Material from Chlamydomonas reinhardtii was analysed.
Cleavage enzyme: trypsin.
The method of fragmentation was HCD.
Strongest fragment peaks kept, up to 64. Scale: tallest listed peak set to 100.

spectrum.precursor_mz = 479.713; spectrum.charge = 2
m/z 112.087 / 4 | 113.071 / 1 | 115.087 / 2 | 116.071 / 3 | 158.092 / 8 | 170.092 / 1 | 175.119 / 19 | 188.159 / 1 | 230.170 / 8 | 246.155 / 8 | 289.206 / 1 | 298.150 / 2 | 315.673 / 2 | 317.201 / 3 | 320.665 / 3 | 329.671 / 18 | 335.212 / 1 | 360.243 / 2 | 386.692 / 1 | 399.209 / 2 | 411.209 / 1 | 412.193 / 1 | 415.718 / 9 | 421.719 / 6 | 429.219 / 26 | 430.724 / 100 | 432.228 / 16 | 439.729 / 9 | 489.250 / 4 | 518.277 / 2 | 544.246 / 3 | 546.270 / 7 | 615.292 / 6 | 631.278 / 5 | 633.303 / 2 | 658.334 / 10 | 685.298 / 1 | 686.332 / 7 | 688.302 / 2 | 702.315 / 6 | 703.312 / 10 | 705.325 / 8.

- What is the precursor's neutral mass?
  957.411 Da, i.e. (m/z − 1.00728) × 2.

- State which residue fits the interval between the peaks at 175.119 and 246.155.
  Gap 71.036: alanine (A), residue mass 71.037.

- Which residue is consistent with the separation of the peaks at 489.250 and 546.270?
  The gap comes to 57.020. The residue that fits is glycine (G), residue mass 57.021.

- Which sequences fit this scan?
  {"(tmt)-SDGGS(ph)AR": "very high"}

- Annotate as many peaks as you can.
  imm R-NH3 = 112.087 | y1-NH3 = 158.092 | y1 = 175.119 | whole tag = 230.170 | y2 = 246.155 | a1 = 289.206 | b1 = 317.201 | y5-H3PO4 = 429.219 | precursor-H3PO4++ = 430.724 | b2 = 432.228 | b3 = 489.250 | a4 = 518.277 | y6-H3PO4 = 544.246 | b4 = 546.270 | b5-H3PO4 = 615.292 | b6-H3PO4 = 686.332